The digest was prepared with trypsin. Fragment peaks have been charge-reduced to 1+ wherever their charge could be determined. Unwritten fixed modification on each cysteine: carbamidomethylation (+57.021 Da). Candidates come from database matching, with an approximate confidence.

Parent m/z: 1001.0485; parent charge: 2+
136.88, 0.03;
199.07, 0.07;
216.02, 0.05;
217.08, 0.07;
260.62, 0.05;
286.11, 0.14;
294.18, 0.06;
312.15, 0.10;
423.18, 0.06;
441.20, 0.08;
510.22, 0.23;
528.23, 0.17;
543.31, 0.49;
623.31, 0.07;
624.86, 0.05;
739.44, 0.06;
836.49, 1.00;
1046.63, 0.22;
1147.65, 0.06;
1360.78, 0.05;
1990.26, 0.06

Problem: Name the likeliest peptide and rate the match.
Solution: (-17.03)-QLSESIVNTPLPPVPALDK
Probability: 0.99

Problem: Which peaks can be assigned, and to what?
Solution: 836.49 = y8, 543.31 = y5, 510.22 = b5-H2O, 1046.63 = y10, 528.23 = b5, 312.15 = b3, 441.20 = b4, 217.08 = int(SE), 199.07 = int(SE-H2O), 623.31 = b6-H2O, 1147.65 = y11, 739.44 = y7, 423.18 = b4-H2O, 294.18 = int(PPV), 1360.78 = y13

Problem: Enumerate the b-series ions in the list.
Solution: b3, b4 and b5.